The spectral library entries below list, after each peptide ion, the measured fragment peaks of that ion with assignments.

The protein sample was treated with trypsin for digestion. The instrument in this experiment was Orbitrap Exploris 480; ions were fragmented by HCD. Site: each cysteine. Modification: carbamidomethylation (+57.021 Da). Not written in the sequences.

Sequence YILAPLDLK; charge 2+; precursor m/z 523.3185
- peak 110.071 7
- peak 119.048 3
- peak 120.080 24
- peak 129.101 17 y1-18
- peak 130.086 5 y1-17
- peak 136.075 100 imm. Y
- peak 143.117 3
- peak 147.112 11 y1
- peak 157.133 6 int LA-28
- peak 159.091 3
- peak 166.052 4
- peak 169.133 4
- peak 175.118 7
- peak 183.148 6 int PL-28
- peak 185.128 3 int LA
- peak 187.106 3
- peak 197.128 4
- peak 199.107 4
- peak 199.178 9 int IL-28
- peak 201.122 4
- peak 211.142 5 int PL
- peak 227.174 6 int IL
- peak 249.158 84 a2
- peak 260.195 15 y2
- peak 263.104 19
- peak 277.153 24 b2
- peak 282.180 3 int LAP
- peak 293.182 5 y5^2
- peak 326.169 31 int PLD
- peak 375.222 10 y3
- peak 390.236 3 b3
- peak 397.207 6 int APLD
- peak 411.259 6
- peak 439.252 8 int PLDL
- peak 510.287 6
- peak 567.345 3 y5-18
- peak 585.357 51 y5
- peak 656.394 18 y6
- peak 769.476 30 y7
- peak 882.560 4 y8
Reliability: secure

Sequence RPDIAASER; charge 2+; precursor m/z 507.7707
- peak 110.071 21
- peak 112.087 28 imm. R-17
- peak 115.087 8
- peak 116.071 9
- peak 120.080 11
- peak 129.102 69
- peak 130.086 15
- peak 136.075 11
- peak 147.113 30
- peak 157.109 28 y1-18
- peak 158.092 20 y1-17
- peak 169.133 28
- peak 175.119 100 y1
- peak 178.053 9
- peak 204.134 9
- peak 213.087 11 int PD
- peak 244.165 8
- peak 253.177 22
- peak 254.159 14 b2
- peak 369.188 45 b3
- peak 393.224 11
- peak 429.718 10 y8^2
- peak 478.246 29
- peak 490.254 9
- peak 498.768 33 precursor-18^2
- peak 499.258 86 precursor-17^2
- peak 533.263 11 y5
- peak 553.305 9 b5
- peak 624.346 14 b6
- peak 646.350 57 y6
- peak 711.374 12 b7
- peak 744.353 10 y7-17
- peak 759.423 8
- peak 761.380 16 y7
- peak 812.421 13 a8
- peak 840.422 20 b8
- peak 841.414 11 y8-17
- peak 845.447 20
- peak 858.428 49 y8
- peak 955.489 11
Reliability: secure